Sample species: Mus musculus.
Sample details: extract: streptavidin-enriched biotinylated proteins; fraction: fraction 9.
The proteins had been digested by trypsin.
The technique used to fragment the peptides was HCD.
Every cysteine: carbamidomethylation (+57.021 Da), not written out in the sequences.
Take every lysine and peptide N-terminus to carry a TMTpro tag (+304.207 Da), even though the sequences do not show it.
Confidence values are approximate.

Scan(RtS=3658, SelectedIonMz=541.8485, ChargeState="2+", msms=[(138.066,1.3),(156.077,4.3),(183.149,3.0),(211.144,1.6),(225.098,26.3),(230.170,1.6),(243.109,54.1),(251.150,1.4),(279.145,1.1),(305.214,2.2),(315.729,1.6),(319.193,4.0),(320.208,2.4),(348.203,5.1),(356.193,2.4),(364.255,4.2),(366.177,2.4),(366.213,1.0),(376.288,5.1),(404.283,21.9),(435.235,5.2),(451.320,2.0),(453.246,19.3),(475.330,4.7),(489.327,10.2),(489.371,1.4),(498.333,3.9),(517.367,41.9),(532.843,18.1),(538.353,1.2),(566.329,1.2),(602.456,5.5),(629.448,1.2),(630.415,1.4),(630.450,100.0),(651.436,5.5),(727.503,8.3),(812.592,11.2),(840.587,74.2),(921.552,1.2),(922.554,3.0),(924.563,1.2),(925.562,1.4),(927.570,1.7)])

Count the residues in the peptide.
Number of residues: 7.

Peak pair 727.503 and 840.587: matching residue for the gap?
The gap is 113.084, which matches leucine or isoleucine (L/I), residue mass 113.084.

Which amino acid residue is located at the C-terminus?
Serine, symbol S.

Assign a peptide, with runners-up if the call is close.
{"VLIPLHS": "confident"}

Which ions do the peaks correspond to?
- 243.109: y2
- 356.193: y3
- 453.246: y4
- 566.329: y5
- 404.283: b1
- 517.367: b2
- 630.450: b3
- 727.503: b4
- 840.587: b5
- 489.327: b6^2
- 225.098: y2-H2O
- 435.235: y4-H2O
- 376.288: a1
- 489.371: a2
- 602.456: a3
- 812.592: a5
- 532.843: prec-H2O^2
- 183.149: int IP-CO
- 211.144: int IP
- 251.150: int LH
- 348.203: int PLH
- 305.214: intact tag

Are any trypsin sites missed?
No missed sites.

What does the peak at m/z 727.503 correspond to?
Ion: b4. m/z: 727.503. Corresponds to the first 4 residues (VLIP), charge 1+.

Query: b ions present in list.
b1, b2, b3, b4, b5 and b6.

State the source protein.
Serine/threonine-protein phosphatase 2A 56 kDa regulatory subunit beta isoform (Ppp2r5b, Q6PD28), residues 281 to 287.